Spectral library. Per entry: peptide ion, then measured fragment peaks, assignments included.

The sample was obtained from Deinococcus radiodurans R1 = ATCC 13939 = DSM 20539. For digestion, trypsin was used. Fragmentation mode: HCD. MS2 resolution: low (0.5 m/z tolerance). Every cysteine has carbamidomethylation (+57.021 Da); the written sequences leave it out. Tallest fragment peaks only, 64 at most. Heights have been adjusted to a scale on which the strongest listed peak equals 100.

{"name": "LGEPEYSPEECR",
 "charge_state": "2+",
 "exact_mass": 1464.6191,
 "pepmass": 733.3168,
 "mzs": [940.5, 690.4, 1166.6, 777.5, 227.2, 584.0, 171.2, 199.2, 1069.7, 300.2, 941.6, 187.1, 1167.8, 584.7, 136.2, 462.3, 669.6, 665.7, 778.4, 477.3, 215.1, 715.4, 491.0, 711.3, 244.3, 668.5, 429.3, 535.2, 691.4, 884.7, 362.3, 672.3, 390.3, 673.5, 335.3, 922.4, 272.2, 486.0, 201.2, 350.2, 557.2, 559.5, 534.2, 517.2, 178.0, 361.2, 724.6, 175.1, 572.0, 314.1, 674.4, 185.2, 238.1, 484.5, 239.2, 573.4, 226.1, 543.3, 464.3, 453.3, 526.3, 581.2, 522.0, 440.3],
 "intensities": [100, 87, 83, 67, 55, 52, 33, 30, 29, 24, 24, 19, 19, 18, 18, 18, 16, 16, 15, 15, 15, 15, 15, 14, 14, 14, 13, 13, 13, 13, 12, 12, 12, 12, 11, 11, 11, 11, 11, 11, 10, 10, 10, 10, 10, 10, 10, 10, 10, 9, 9, 9, 9, 9, 9, 9, 9, 9, 9, 9, 9, 9, 9, 9],
 "assignment": ["y7", "y5", "y9", "y6", "", "y9²⁺", "b2", "", "y8", "b3", "y7 isotope", "", "y9 isotope", "", "Y immonium", "", "", "", "y6 isotope", "", "", "", "", "", "", "", "", "", "y5 isotope", "", "", "", "", "", "y2", "", "a3", "", "", "", "", "", "", "", "", "", "prec-H2O²⁺", "y1", "", "", "", "", "", "", "", "", "", "", "y3", "", "b5", "", "", ""]}
Est. probability: 99%

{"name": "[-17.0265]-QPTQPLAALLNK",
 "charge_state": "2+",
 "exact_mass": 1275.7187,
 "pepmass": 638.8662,
 "mzs": [839.7, 620.4, 1032.7, 119.1, 327.3, 272.4, 227.2, 431.8, 309.2, 539.4, 574.3, 374.2, 558.4, 438.3, 261.1, 197.0, 369.1, 634.9, 538.4, 602.5, 129.2, 545.3, 617.6, 667.4, 443.6, 346.2, 391.3, 228.2, 353.3, 120.2, 791.8, 283.3, 171.2, 282.3, 402.4, 599.3, 584.7, 242.2, 663.5, 155.1, 329.5, 621.4, 229.5, 187.2, 361.2, 159.1, 574.9, 209.2, 292.1, 622.4, 185.0, 230.5, 547.4, 246.2, 320.8, 406.1, 133.1, 138.2, 629.2, 912.7, 298.2, 223.1, 550.4, 367.4],
 "intensities": [100, 59, 47, 44, 43, 41, 40, 37, 36, 36, 35, 34, 34, 33, 31, 30, 29, 29, 28, 27, 27, 27, 26, 26, 26, 25, 25, 25, 25, 25, 25, 24, 24, 24, 23, 23, 23, 23, 23, 21, 21, 21, 21, 21, 21, 20, 20, 20, 20, 20, 20, 19, 19, 19, 19, 18, 18, 18, 17, 17, 17, 17, 17, 16],
 "assignment": ["y8", "", "", "", "", "", "", "", "", "", "", "y3", "y5", "b4", "y2", "", "", "", "", "", "y1-H2O", "", "", "", "", "", "", "", "", "", "", "", "", "a3", "", "", "", "", "", "", "", "", "", "", "", "", "", "b2", "b3-H2O", "", "", "", "", "", "", "", "", "", "", "", "", "", "", ""]}
Est. probability: 95%

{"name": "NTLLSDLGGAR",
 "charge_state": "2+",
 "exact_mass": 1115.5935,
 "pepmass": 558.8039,
 "mzs": [788.6, 675.4, 901.7, 216.2, 473.4, 360.2, 215.1, 329.4, 311.3, 188.2, 198.2, 244.3, 171.2, 789.6, 588.4, 199.1, 341.3, 902.7, 143.2, 175.2, 387.4, 415.3, 283.2, 676.5, 229.2, 312.2, 120.1, 263.2, 540.1, 197.2, 303.3, 702.4, 361.2, 284.3, 541.4, 371.2, 201.1, 243.2, 129.2, 227.4, 301.1, 442.3, 286.2, 187.2, 550.2, 500.3, 667.3, 770.5, 169.2, 1125.8, 369.1, 457.1, 344.4, 267.2, 285.2, 130.2, 147.1, 1012.7, 501.4, 716.7, 185.2, 213.2, 302.2, 458.2],
 "intensities": [100, 84, 44, 38, 36, 30, 26, 25, 21, 19, 18, 17, 16, 14, 14, 14, 13, 12, 12, 11, 11, 11, 10, 10, 9, 9, 9, 9, 9, 9, 9, 8, 8, 8, 8, 7, 7, 7, 7, 7, 6, 6, 6, 6, 6, 6, 6, 6, 5, 5, 5, 5, 5, 5, 5, 5, 5, 5, 4, 4, 4, 4, 4, 4],
 "assignment": ["y8", "y7", "y9", "b2", "y5", "y4", "", "b3", "b3-H2O", "a2", "b2-H2O", "", "", "y8 isotope", "y6", "", "", "y9 isotope", "", "y1", "", "", "", "y7 isotope", "y2-NH3", "", "", "", "", "", "y3", "", "y4 isotope", "", "", "", "", "", "", "", "", "b4", "", "", "", "", "", "y8-H2O", "", "", "", "", "", "", "", "", "", "", "", "", "", "", "", ""]}
Est. probability: 99%